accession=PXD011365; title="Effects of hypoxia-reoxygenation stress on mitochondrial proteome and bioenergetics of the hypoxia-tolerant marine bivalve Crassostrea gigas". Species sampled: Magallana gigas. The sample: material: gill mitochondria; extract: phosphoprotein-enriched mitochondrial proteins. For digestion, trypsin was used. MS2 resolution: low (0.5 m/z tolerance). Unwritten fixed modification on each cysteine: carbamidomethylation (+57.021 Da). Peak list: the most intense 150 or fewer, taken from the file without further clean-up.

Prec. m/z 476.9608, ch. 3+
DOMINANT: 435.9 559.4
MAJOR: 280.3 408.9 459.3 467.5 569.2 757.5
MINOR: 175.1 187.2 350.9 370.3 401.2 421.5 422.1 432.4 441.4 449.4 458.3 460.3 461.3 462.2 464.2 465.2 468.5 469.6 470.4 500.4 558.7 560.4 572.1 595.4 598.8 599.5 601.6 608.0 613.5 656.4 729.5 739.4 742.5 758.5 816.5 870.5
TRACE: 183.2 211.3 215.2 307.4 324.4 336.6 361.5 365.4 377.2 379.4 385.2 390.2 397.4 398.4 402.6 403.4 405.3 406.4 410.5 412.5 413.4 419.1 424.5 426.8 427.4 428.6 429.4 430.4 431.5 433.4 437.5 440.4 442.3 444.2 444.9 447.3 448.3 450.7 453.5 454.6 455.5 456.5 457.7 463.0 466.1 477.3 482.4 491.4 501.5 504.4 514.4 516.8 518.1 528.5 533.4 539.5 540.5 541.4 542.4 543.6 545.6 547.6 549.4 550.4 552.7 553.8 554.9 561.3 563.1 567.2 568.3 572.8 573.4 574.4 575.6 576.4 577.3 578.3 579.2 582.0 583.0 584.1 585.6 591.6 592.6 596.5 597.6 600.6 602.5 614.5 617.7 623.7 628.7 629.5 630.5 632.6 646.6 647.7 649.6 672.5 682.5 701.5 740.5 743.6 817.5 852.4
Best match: TLATLISGIPLTTK
Match probability: 0.99
Monoisotopic mass: 1427.8599 Da
Share of listed intensity explained: 44%
Cleavages seen: 6 of 13
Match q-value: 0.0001
Protein match: Ribose-phosphate pyrophosphokinase 3, mitochondrial (CGI_10023797, K1Q645)
Taxon: Magallana gigas
Peaks accounted for: [(215.2, "b2"), (280.3, "y5++"), (408.9, "y8++"), (435.9, "b9++"), (465.2, "y9++"), (500.4, "b5"), (501.5, "b5 13C"), (559.4, "y5"), (560.4, "y5 13C"), (608.0, "y12++"), (613.5, "b6"), (614.5, "b6 13C"), (672.5, "y6"), (729.5, "y7"), (739.4, "b8-H2O"), (740.5, "b8-H2O 13C"), (757.5, "b8"), (758.5, "b8 13C"), (816.5, "y8"), (817.5, "y8 13C"), (870.5, "b9")]